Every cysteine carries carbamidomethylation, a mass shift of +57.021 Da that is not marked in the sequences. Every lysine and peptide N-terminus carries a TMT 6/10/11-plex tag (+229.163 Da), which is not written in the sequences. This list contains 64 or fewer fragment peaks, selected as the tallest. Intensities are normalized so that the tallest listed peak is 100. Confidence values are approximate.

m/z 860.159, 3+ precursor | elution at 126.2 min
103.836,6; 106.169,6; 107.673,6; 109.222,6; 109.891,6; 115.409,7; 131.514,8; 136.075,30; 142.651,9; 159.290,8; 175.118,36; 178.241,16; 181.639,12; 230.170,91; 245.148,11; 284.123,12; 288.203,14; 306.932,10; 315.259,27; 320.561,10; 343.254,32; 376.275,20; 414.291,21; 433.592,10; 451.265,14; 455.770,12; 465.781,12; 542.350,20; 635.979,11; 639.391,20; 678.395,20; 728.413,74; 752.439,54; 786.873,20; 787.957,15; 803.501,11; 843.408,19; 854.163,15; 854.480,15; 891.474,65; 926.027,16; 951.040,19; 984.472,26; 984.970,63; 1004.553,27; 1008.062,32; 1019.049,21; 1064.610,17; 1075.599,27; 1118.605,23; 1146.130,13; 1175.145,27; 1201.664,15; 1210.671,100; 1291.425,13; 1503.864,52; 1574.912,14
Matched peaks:
y1 +R	175.12
y2 +I	288.20
y3 +Y	451.27
y5 +NI	678.40
y8(2+) +KIE	639.39
y10 +PE	1503.86
y10(2+)	752.44
y11 +A	1574.91
y11(2+)	787.96
y13(2+) +YI	926.03
y17(2+)	1118.61
b1 +L	343.25
b2 +A	414.29
b3 +Q	542.35
b5 +GE	728.41
b6 +Y	891.47
b7 +I	1004.55
b8 +A	1075.60
b13(2+)	951.04
b14(2+) +N	1008.06
b15(2+) +I	1064.61
b16(2+) +Y	1146.13
a1	315.26
prec-H2O(3+)	854.16
prec-NH3(3+)	854.48
immonium Y	136.08
cleaved tag	230.17
Ranking:
* LAQGEYIAPEKIENIYIR - 99%
PTMs: only the fixed ones
Molecular formula: C113[13C]8H194N26[15N]2O33
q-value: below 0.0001
Measured neutral mass: 2577.455 Da
Residues the ladder does not order: G4-E5, P9-E10, K11-E13

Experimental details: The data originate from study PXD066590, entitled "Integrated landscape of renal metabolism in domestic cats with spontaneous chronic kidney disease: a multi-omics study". The sample was taken from Felis catus. The sample: material: kidney medulla. The digestion used trypsin. MS used: Orbitrap Fusion Lumos.